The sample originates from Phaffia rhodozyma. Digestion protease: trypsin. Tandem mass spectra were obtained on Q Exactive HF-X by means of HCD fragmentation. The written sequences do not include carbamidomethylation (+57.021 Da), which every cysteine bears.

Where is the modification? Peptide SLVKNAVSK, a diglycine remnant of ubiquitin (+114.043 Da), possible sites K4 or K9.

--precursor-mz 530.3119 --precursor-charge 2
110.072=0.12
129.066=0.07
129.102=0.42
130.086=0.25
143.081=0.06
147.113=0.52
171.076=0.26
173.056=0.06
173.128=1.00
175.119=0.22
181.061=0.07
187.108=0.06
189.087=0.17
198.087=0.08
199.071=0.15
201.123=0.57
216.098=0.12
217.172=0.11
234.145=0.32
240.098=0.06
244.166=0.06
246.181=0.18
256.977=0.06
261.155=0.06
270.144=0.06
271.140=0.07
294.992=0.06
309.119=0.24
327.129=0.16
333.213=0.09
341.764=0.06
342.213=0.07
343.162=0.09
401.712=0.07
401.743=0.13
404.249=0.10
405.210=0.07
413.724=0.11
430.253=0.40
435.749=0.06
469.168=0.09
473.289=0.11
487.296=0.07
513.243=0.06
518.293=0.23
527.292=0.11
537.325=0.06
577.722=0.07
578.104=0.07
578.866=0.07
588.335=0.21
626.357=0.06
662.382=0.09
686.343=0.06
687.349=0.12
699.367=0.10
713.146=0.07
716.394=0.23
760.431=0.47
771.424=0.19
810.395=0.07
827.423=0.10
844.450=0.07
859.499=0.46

site: K4 | peptide: SLVK(gg)NAVSK. y1 at 147.113, y2 at 234.145 and y4 at 404.249: consistent with K4, not with K9.

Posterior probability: 99%
Fragment ions: 147.113 is y1; 234.145 is y2; 333.213 is y3; 404.249 is y4; 518.293 is y5; 760.431 is y6; 859.499 is y7; 430.253 is y7(2+); 201.123 is b2; 129.102 is y1-H2O; 130.086 is y1-NH3; 173.128 is a2; 187.108 is internal-VS; 342.213 is internal-VK(gg); 527.292 is internal-VK(gg)NA